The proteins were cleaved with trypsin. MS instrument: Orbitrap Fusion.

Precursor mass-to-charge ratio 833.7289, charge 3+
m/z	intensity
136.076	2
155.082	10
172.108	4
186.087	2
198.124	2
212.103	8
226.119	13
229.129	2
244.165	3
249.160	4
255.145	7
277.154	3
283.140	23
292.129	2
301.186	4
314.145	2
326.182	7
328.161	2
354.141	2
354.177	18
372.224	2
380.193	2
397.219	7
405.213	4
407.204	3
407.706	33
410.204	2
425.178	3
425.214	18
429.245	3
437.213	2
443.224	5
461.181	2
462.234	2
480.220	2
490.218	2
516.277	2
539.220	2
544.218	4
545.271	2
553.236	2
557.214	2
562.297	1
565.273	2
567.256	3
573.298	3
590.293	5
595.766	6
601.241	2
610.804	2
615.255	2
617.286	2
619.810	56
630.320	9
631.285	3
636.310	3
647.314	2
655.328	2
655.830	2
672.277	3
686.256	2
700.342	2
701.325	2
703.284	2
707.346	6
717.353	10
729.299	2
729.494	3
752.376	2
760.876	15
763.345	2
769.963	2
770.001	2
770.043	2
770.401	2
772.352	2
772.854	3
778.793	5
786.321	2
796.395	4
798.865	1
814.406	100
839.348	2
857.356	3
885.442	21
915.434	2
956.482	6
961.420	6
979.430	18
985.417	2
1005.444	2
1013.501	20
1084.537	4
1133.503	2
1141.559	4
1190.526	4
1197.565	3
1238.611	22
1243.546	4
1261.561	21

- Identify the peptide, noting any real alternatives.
  LYQGGAGAGGM[Oxidation]PGGAPGAGAAPSGGSGAGPK (secure, 99%)

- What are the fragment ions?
  y2 244.17 | y3 301.19 | y4 372.22 | y5 429.25 | y6 516.28 | y7 573.30 | y8 630.32 | y9 717.35 | y10 814.41 | y10^2 407.71 | y11 885.44 | y11^2 443.22 | y12 956.48 | y13 1013.50 | y14 1084.54 | y15 1141.56 | y16 1238.61 | y16^2 619.81 | y17^2 655.33 | y20^2 760.88 | b2 277.15 | b3 405.21 | b4 462.23 | b6 590.29 | b7 647.31 | b11 979.43 | b13 1133.50 | b14 1190.53 | b15 1261.56 | y10-H2O 796.40 | y16-H2O^2 610.80 | b8-H2O 700.34 | b8-NH3 701.33 | b11-CH4SO 915.43 | b11-H2O 961.42 | b15-CH4SO 1197.57 | b15-H2O 1243.55 | a2 249.16 | a6 562.30 | int(PG) 155.08 | int(QG) 186.09 | int(PGG) 212.10 | int(GAP) 226.12 | int(PGGA) 283.14 | int(YQ) 292.13 | int(QGGA) 314.15 | int(PGAGA) 354.18 | int(PGGAP) 380.19 | int(PGAGAA) 425.21 | int(PGGAPG) 437.21 | imm(Y) 136.08 | y17^2 M+1 655.83

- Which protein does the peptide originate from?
  Uncharacterized protein (CHLRE_08g372100v5, A8JEU4), residues 616 to 646.